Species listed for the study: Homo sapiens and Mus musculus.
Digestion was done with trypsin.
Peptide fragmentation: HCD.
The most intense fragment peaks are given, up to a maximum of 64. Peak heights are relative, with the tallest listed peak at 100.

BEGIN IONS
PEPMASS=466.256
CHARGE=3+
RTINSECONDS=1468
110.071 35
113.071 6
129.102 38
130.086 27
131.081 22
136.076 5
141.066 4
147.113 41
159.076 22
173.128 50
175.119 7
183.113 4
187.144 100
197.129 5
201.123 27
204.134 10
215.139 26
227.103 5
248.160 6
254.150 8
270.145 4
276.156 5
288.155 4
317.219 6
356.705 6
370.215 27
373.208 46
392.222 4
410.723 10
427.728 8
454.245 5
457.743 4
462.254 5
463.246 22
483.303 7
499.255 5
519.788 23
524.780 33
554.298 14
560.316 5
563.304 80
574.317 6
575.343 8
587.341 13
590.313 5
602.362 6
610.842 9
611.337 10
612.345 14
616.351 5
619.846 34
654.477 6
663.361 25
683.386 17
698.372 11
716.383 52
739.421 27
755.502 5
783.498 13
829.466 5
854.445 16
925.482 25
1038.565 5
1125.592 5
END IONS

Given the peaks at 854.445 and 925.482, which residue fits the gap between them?
The gap comes to 71.037. The residue that fits is alanine (A), residue mass 71.037.

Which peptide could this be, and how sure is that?
ASLSLADHRELGK - 99%

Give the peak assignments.
| m/z | ion |
|---|---|
| 563.304 | y10++ |
| 173.128 | internal SL-CO |
| 147.113 | y1+ |
| 129.102 | y1-H2O+ |
| 110.071 | H immonium |
| 619.846 | y11++ |
| 130.086 | y1-NH3+ |
| 739.421 | y6+ |
| 370.215 | y6++ |
| 201.123 | internal SL |
| 663.361 | y12++ |
| 925.482 | y8+ |
| 519.788 | y9++ |
| 131.081 | a2+ |
| 159.076 | b2+ |
| 463.246 | y8++ |
| 854.445 | y7+ |
| 554.298 | y10-H2O++ |
| 204.134 | y2+ |
| 611.337 | y11-NH3++ |
| 610.842 | y11-H2O++ |
| 254.150 | b3-H2O+ |
| 427.728 | y7++ |
| 602.362 | y5+ |
| 317.219 | y3+ |
| 1038.565 | y9+ |
| 1125.592 | y10+ |
| 454.245 | y8-H2O++ |
| 141.066 | b2-H2O+ |
| 270.145 | internal SLS-H2O |
| 183.113 | internal SL-H2O |
| 288.155 | internal SLS |

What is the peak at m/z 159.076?
The identity of the m/z 159.076 peak is b2+: the first 2 residues (AS), charge 1+.

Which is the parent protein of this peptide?
Nck-associated protein 1 (Nckap1, P28660, Mus musculus), residues 502 to 514.

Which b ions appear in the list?
b2.